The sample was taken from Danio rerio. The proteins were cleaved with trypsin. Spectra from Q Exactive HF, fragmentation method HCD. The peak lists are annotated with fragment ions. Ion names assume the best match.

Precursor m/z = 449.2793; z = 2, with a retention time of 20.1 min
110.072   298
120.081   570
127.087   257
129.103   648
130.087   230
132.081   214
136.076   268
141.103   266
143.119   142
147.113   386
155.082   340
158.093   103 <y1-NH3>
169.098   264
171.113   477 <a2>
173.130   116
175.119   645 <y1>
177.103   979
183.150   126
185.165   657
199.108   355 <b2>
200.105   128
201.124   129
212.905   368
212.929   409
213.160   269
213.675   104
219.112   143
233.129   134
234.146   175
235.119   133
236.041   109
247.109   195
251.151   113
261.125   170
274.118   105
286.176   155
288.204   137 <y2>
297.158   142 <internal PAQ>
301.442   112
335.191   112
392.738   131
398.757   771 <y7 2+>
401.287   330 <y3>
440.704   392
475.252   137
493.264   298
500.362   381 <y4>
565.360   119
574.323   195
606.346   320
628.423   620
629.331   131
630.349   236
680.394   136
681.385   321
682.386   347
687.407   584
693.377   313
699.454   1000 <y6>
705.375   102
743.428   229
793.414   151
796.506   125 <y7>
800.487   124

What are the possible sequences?
1) TPAQVIIR: 95%
2) TPAQVLLR: 5%
Leucine and isoleucine cannot be told apart here.

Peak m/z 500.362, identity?
m/z 500.362, ion y4, the last 4 residues (VIIR), charge 1+.

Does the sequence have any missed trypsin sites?
None were missed.

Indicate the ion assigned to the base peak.
mz=699.454; ion=y6; description=the last 6 residues (AQVIIR), charge 1+